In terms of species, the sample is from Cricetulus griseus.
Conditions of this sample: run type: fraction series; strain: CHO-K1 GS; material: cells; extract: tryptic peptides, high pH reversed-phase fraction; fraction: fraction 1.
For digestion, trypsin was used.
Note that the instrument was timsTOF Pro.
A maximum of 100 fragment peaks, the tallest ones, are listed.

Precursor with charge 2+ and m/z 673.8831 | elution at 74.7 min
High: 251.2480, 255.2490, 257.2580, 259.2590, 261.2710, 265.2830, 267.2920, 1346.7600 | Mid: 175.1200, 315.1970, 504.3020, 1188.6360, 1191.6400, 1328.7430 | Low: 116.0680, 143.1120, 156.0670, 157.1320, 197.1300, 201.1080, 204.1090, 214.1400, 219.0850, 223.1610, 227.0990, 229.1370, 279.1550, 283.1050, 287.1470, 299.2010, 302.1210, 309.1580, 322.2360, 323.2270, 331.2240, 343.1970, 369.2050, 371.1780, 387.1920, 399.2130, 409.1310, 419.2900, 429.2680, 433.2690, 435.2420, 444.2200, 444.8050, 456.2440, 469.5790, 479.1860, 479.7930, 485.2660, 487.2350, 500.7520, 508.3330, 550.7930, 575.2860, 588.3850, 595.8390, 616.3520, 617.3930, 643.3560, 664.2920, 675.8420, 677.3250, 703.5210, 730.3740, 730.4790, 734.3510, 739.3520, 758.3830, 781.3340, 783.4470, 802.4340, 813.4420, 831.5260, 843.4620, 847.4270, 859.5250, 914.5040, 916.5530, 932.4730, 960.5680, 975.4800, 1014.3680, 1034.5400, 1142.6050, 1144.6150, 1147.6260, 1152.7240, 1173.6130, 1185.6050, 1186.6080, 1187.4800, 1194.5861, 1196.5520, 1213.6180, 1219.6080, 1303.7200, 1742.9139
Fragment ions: y1 at 175.1200; y3 at 387.1920; b1 at 433.2690; b2 at 504.3020; b3 at 617.3930; y6 at 730.3740; b4 at 730.4790; a5 at 831.5260; y7 at 843.4620; b5 at 859.5250; y8 at 914.5040; b6 at 960.5680; p at 1346.7600
Best hit: [+304.2071]-QAILETPDR
Confidence: strong
Chemical formula: C52[13C]7H100N14[15N]2O19
Explained intensity: 20%
Bond coverage: 7 of 8
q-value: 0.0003
Stretches of unproven order: P7-D8